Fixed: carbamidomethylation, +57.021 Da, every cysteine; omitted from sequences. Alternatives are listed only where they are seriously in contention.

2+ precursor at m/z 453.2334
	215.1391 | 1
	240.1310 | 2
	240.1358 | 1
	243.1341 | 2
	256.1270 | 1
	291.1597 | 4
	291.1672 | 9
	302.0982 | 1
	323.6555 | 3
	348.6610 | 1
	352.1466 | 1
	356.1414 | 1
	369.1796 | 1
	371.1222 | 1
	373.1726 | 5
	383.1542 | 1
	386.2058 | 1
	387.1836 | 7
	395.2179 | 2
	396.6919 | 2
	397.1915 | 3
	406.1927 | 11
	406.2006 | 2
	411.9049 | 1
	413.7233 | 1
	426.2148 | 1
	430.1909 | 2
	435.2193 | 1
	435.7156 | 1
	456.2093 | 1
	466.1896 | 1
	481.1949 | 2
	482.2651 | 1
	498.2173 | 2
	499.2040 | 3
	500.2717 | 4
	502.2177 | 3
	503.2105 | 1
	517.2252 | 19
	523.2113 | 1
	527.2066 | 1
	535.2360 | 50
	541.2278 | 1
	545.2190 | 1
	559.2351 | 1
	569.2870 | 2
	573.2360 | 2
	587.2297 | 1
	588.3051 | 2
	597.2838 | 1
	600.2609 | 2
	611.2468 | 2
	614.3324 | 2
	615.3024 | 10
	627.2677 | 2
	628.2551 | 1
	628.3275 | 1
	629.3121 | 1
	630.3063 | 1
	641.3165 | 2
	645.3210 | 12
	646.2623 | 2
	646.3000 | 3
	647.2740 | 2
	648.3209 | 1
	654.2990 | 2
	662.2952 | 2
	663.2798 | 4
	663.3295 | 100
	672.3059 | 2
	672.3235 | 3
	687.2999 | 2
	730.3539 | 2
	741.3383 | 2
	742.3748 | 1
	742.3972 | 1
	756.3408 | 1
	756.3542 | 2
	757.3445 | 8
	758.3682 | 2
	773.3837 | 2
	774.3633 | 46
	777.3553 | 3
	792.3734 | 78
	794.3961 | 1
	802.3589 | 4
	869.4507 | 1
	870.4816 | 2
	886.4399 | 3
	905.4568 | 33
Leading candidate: LEKEDGSK
Reliability: 0.99
Next best: -
Modified residues: none
Formula: C37H64N10O16
Peak annotations: 291.1672 -> y3 +GSK; 406.1927 -> y4 +D; 535.2360 -> y5 +E; 663.3295 -> y6 +K; 792.3734 -> y7 +E; 396.6919 -> y7^2+; 243.1341 -> b2 +LE; 500.2717 -> b4 +KE; 615.3024 -> b5 +D; 672.3235 -> b6 +G; 517.2252 -> y5-18; 645.3210 -> y6-18; 646.3000 -> y6-17; 323.6555 -> y6-17^2+; 774.3633 -> y7-18; 482.2651 -> b4-18; 597.2838 -> b5-18; 741.3383 -> b7-18; 215.1391 -> a2; 905.4568 -> precursor; 302.0982 -> internal-EDG; 373.1726 -> internal-KED; 430.1909 -> internal-KEDG; 502.2177 -> internal-EKED

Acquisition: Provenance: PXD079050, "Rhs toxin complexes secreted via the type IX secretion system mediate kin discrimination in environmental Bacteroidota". The sample originates from Chryseobacterium nematophagum. Conditions of this sample: material: culture supernatant (secreted proteins); time: overnight culture; extract: TCA precipitation. Digestion: trypsin. Spectra were acquired on timsTOF HT.